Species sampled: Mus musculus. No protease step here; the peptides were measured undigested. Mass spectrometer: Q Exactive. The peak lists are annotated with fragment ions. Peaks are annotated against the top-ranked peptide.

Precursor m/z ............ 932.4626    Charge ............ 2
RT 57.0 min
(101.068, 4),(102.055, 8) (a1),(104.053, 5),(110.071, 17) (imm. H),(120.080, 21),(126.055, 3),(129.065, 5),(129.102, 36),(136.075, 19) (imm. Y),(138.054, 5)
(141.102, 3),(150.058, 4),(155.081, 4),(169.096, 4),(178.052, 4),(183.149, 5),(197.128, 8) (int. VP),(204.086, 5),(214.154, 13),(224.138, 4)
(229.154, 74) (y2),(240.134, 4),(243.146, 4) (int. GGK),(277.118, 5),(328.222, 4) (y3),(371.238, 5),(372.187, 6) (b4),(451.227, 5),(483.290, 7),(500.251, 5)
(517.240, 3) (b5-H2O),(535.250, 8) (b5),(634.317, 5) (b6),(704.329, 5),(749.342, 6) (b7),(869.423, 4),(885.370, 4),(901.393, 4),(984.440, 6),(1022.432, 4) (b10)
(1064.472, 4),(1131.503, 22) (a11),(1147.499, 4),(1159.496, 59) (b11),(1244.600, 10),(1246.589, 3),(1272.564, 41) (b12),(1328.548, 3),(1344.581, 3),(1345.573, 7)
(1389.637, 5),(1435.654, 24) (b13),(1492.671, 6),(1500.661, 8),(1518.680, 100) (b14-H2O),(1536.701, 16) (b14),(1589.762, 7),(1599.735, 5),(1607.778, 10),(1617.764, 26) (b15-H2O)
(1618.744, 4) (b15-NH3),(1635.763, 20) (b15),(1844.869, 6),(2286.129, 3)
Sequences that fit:
1. [Acetyl]-SGGKYVDSEGHLYTVPI (firm, 99%)
Mods: acetylation on the N-terminus; Formula: C84H126N20O28; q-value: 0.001; Species: Mus musculus; Order not fixed by the main ion series: S1-K4, S8-G10, P16-I17